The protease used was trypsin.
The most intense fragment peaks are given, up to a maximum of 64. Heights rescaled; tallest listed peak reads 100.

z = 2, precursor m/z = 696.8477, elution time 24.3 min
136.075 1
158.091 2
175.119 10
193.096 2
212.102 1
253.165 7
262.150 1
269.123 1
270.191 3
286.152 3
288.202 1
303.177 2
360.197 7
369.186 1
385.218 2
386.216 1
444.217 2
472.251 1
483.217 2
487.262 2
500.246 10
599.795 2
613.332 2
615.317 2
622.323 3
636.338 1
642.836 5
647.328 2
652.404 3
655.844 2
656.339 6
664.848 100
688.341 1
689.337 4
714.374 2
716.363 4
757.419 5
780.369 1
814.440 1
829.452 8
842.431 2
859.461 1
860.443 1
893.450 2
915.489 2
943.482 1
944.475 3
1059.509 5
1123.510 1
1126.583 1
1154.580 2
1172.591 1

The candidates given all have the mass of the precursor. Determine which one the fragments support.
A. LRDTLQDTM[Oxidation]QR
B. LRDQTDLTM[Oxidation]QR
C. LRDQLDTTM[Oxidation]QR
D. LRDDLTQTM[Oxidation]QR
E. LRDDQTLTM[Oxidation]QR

D, which is LRDDLTQTM[Oxidation]QR.

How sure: firm
Peaks accounted for:
- y1-NH3, 158.091
- y1, 175.119
- b2-NH3, 253.165
- b2, 270.191
- y2-NH3, 286.152
- y2, 303.177
- b3, 385.218
- y3-CH4SO, 386.216
- b8²⁺, 472.251
- b4-NH3, 483.217
- y4-CH4SO, 487.262
- b4, 500.246
- b5, 613.332
- y5-CH4SO, 615.317
- precursor-CH4SO²⁺, 664.848
- precursor-NH3²⁺, 688.341
- b6, 714.374
- y6-CH4SO, 716.363
- y6, 780.369
- a7, 814.440
- y7-CH4SO, 829.452
- b7, 842.431
- y7, 893.450
- a8, 915.489
- b8, 943.482
- y8-CH4SO, 944.475
- y9-CH4SO, 1059.509
- y9, 1123.510
- b10-CH4SO, 1154.580